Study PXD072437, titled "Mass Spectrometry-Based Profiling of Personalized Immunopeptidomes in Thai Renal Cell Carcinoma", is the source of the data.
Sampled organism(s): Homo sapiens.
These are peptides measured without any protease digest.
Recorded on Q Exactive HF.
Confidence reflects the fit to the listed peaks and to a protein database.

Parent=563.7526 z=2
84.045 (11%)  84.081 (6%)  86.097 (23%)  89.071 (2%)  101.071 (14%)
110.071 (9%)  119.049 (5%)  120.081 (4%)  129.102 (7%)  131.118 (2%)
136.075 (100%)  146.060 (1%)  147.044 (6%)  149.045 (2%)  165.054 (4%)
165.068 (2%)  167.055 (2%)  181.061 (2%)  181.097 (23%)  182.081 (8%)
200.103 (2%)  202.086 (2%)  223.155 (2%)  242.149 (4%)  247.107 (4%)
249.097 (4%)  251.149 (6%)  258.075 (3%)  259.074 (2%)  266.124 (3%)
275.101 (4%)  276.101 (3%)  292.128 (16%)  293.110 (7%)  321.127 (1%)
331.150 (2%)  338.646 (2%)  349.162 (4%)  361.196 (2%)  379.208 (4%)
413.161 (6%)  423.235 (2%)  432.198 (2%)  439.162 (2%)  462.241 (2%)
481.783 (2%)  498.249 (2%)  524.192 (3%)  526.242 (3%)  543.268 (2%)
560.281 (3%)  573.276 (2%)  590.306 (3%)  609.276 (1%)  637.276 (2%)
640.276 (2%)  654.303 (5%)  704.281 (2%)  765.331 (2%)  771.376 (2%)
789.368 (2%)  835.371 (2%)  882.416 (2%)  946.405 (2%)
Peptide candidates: {"YQM(+15.99)QHLQY": "99%"}
Mods: oxidation on M3
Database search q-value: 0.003
Protein match: GRB10-interacting GYF protein 2 (GIGYF2, Q6Y7W6)
Protein's organism: Homo sapiens
Identified fragments:
| m/z | ion |
|---|---|
| 84.045 | imm(Q-NH3) |
| 86.097 | imm(L/I) |
| 101.071 | imm(Q) |
| 110.071 | imm(H) |
| 136.075 | imm(Y) |
| 182.081 | y1 |
| 223.155 | int(HL-CO) |
| 242.149 | int(LQ) |
| 251.149 | int(HL) |
| 266.124 | int(QH) |
| 275.101 | b2-NH3 |
| 276.101 | int(QM(+15.99)) |
| 292.128 | b2 |
| 293.110 | y2-NH3 |
| 379.208 | int(QHL) |
| 413.161 | int(M(+15.99)QH) |
| 439.162 | b3 |
| 526.242 | int(M(+15.99)QHL) |
| 560.281 | y4 |
| 704.281 | b5 |
| 771.376 | y6-CH4SO |
| 835.371 | y6 |
| 946.405 | y7-NH3 |